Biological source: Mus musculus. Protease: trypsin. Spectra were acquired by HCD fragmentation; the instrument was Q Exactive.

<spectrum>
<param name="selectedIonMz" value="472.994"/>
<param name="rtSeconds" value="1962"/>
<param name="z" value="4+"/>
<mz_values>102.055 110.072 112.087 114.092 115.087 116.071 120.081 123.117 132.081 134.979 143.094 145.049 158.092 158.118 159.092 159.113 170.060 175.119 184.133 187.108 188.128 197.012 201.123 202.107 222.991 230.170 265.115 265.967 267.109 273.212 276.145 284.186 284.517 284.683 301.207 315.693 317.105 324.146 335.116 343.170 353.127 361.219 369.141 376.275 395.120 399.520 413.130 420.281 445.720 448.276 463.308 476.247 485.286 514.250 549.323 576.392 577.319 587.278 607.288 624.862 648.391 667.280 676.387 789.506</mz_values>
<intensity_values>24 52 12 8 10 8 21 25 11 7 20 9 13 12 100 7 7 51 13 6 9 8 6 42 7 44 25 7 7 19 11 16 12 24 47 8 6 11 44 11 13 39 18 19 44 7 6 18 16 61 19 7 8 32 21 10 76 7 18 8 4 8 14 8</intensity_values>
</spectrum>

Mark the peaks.
175.119 [y(1)], 361.219 [y(3)], 476.247 [y(4)], 445.720 [y(7)++], 514.250 [y(8)++], 343.170 [y(8)+++], 607.288 [y(9)++], 301.207 [b(1)], 448.276 [b(2)], 577.319 [b(3)], 676.387 [b(4)], 158.092 [y(1)-NH3], 587.278 [y(5)-H2O], 273.212 [a(1)], 420.281 [a(2)], 549.323 [a(3)], 648.391 [a(4)], 159.113 [internal-SV-CO], 187.108 [internal-SV], 267.109 [internal-HE], 324.146 [internal-WH], 102.055 [imm(E)], 110.072 [imm(H)], 112.087 [imm(R-NH3)], 120.081 [imm(F)], 159.092 [imm(W)], 230.170 [tag ion]

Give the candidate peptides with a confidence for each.
[+229.1629]-AFEVWHEREDSVR (confidence 99%)

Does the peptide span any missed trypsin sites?
Missed after R8; count 1.

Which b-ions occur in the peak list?
b1, b2, b3 and b4.